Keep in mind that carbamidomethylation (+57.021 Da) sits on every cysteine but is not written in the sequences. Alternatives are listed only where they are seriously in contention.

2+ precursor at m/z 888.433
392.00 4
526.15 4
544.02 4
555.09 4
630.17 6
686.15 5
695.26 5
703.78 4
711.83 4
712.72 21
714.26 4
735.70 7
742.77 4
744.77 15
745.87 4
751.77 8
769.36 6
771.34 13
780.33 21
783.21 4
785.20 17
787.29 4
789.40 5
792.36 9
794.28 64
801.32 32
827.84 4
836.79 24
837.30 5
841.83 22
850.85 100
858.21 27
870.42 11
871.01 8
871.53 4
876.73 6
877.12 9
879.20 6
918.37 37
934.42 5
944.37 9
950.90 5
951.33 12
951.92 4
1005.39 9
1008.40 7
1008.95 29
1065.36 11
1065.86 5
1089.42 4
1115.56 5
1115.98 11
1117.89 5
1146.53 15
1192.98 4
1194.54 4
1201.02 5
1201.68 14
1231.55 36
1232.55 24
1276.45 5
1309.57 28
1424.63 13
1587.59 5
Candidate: VVSLTDRFPMYDYLG
ID confidence: 99%
Molecular formula: C82H122N18O24S
Share of listed intensity explained: 45%
Bond coverage: 9 of 14
Measured neutral mass: 1774.851 Da
Order not shown by the fragments: S3-T5, D6-R7, P9-M10
Explained peaks:
| m/z | ion |
|---|---|
| 850.85 | b14 2+ |
| 794.28 | b13 2+ |
| 918.37 | b8 |
| 1309.57 | b11 |
| 858.21 | y7 |
| 712.72 | b12 2+ |
| 780.33 | y13-H2O 2+ |
| 1146.53 | b10 |
| 771.34 | b7 |
| 1424.63 | b12 |
| 1005.39 | y8 |
| 630.17 | y5 |
| 1276.45 | y10 |
| 1587.59 | b13 |
| 789.40 | y13 2+ |

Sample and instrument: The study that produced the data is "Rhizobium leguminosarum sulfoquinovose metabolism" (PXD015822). Source organism: Rhizobium cf. leguminosarum. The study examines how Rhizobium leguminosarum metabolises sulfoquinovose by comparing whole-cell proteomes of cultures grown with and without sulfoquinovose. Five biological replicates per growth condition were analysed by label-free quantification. Sample details: material: whole cell lysate; treatment: sulfoquinovose. Enzymatic digestion was performed using trypsin. Fragmentation by CID; spectra measured on LTQ Orbitrap Elite. Expect fragment mass errors of up to 0.5 m/z.